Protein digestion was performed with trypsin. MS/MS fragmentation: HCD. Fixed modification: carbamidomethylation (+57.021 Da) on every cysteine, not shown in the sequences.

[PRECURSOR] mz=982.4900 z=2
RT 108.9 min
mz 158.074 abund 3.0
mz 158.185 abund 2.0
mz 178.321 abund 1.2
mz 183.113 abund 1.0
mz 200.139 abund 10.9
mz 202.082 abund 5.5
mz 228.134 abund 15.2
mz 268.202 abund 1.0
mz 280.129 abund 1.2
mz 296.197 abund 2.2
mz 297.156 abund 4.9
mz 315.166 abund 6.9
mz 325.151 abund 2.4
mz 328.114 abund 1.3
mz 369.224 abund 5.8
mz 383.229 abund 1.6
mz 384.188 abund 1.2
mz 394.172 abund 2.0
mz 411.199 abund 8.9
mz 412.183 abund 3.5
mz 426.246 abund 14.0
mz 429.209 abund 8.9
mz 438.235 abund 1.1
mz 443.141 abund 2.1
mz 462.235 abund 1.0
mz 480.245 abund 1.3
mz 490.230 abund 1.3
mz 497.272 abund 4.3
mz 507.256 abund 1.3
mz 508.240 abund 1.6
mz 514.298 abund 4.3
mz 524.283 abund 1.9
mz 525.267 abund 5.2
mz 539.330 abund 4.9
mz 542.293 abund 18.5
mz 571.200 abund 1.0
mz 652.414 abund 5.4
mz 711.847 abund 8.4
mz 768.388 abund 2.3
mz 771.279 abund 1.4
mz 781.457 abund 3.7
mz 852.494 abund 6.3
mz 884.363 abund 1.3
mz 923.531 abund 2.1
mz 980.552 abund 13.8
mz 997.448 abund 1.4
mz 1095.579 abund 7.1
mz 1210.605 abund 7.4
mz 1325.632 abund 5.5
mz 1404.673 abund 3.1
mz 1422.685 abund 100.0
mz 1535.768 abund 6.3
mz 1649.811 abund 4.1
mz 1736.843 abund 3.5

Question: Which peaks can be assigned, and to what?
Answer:
  1422.685 y14
  542.293 b5
  228.134 b2
  426.246 y4
  980.552 y10
  200.139 a2
  429.209 b4
  411.199 b4-18
  711.847 y14^2
  1210.605 y12
  1095.579 y11
  315.166 b3
  1535.768 y15
  852.494 y8
  369.224 y3
  202.082 internal SN
  1325.632 y13
  652.414 y6
  525.267 b5-17
  539.330 y5
  297.156 b3-18
  514.298 a5
  1649.811 y16
  781.457 y7
  1736.843 y17
  412.183 b4-17
  1404.673 y14-18
  768.388 y15^2
  443.141 internal PDDD
  923.531 y9
  524.283 b5-18
  328.114 internal PDD
  571.200 internal PDDDGA

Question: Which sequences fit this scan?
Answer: NLSNLPDDDGAAELLGPPR, 99%